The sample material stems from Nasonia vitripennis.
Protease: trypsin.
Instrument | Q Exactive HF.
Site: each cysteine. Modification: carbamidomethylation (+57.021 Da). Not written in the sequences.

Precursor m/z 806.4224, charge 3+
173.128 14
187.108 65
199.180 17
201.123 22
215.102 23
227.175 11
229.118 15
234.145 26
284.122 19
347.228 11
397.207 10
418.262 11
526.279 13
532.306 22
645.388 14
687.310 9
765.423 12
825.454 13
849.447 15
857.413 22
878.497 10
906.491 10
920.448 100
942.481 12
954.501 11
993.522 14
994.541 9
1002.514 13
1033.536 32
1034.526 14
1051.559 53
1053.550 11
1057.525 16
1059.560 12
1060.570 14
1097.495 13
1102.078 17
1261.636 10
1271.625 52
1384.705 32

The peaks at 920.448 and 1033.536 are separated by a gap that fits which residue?
Delta = 113.088; match: leucine or isoleucine (L/I) (residue mass 113.084).

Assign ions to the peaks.
234.145 -> y(2) +SK | 347.228 -> y(3) +L | 418.262 -> y(4) +A | 532.306 -> y(5) +N | 645.388 -> y(6) +L | 920.448 -> y(8) +DC | 1033.536 -> y(9) +I | 1261.636 -> y(11) +DL | 1102.078 -> y(20)++ | 215.102 -> b(2) +DV | 1271.625 -> b(12) | 1384.705 -> b(13) +L | 201.123 -> y(4)-NH3++ | 284.122 -> b(3)-H2O | 397.207 -> b(4)-H2O | 187.108 -> a(2) | 199.180 -> internal LI-CO | 227.175 -> internal LI | 229.118 -> internal ID

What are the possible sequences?
DVSIGVAHYTIDLIDCLNALSK 0.90